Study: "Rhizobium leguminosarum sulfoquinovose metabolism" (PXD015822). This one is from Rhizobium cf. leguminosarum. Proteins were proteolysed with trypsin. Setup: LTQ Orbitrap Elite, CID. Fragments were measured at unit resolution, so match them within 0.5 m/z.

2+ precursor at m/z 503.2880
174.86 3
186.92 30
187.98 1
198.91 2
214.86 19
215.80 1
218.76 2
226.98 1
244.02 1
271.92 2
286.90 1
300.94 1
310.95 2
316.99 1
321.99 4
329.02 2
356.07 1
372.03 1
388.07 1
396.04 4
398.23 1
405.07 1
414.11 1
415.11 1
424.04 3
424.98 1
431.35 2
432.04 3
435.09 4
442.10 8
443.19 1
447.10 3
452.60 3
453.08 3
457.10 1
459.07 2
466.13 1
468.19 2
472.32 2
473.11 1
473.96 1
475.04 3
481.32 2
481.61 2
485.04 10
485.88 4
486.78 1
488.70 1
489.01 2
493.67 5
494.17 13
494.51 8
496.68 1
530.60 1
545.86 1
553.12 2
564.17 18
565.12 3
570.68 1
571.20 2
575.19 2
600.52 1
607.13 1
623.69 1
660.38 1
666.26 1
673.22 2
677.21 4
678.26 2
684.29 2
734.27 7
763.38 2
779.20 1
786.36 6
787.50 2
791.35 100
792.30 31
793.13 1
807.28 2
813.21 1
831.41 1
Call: TLGGLELFR - 99%
Modifications: none
Molecular formula: C46H76N12O13
Theoretical neutral mass: 1004.5655 Da
Explained intensity: 69%
Peaks accounted for:
y7+ 791.35
y7+ M+1 792.30
a2+ 186.92
b2+ 214.86
y4+ 564.17
prec-H2O++ 494.17
b5+ 442.10
y6+ 734.27
y2+ 321.99
y5+ 677.21
y3+ 435.09
y7++ 396.04
b5-H2O+ 424.04
y4+ M+1 565.12
y8++ 452.60
y1+ 174.86
b3+ 271.92
y5+ M+1 678.26
b6-H2O+ 553.12
b4+ 329.02
b5+ M+1 443.19